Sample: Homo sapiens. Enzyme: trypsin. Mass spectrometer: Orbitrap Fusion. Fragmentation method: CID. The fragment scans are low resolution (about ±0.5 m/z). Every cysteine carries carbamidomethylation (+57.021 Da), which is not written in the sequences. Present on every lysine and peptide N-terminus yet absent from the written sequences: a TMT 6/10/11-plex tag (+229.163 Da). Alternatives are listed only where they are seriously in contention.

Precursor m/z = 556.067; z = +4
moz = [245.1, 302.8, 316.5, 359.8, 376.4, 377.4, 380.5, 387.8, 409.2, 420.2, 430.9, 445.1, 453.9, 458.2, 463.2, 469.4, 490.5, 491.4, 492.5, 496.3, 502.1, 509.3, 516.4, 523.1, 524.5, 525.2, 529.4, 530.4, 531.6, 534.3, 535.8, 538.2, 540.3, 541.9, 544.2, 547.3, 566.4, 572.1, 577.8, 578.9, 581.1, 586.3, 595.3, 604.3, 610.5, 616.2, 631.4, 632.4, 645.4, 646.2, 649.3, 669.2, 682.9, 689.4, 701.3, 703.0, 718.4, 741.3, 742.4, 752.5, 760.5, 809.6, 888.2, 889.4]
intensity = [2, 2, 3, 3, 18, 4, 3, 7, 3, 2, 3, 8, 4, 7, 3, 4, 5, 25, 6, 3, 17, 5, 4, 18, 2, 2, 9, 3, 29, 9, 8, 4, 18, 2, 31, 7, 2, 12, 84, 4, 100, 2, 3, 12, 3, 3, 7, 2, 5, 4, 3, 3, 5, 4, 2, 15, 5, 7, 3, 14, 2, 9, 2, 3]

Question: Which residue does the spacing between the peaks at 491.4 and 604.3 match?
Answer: The gap amounts to 112.9; the matching residue is leucine or isoleucine (L/I) at residue mass 113.1.

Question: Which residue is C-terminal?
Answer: Lysine, i.e. K.

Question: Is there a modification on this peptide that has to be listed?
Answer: Yes. On the peptide: oxidation on M9.

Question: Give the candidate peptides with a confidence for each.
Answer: GLSSDNKPM[Oxidation]VNLDK - high

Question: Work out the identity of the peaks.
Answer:
* 581.1 = b7++
* 544.2 = y10-H2O+++
* 531.6 = y7++
* 491.4 = y2
* 376.4 = y1
* 703.0 = b9++
* 752.5 = b10++
* 604.3 = y3
* 572.1 = b7-H2O++
* 809.6 = b11++
* 492.5 = y2 isotope
* 718.4 = y4
* 689.4 = b5
* 377.4 = y1 isotope

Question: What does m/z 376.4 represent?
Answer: Peak at m/z 376.4, assigned y1: the last residue (K), charge 1+.

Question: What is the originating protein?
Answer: SAP domain-containing ribonucleoprotein (SARNP, P82979), residues 136 to 149.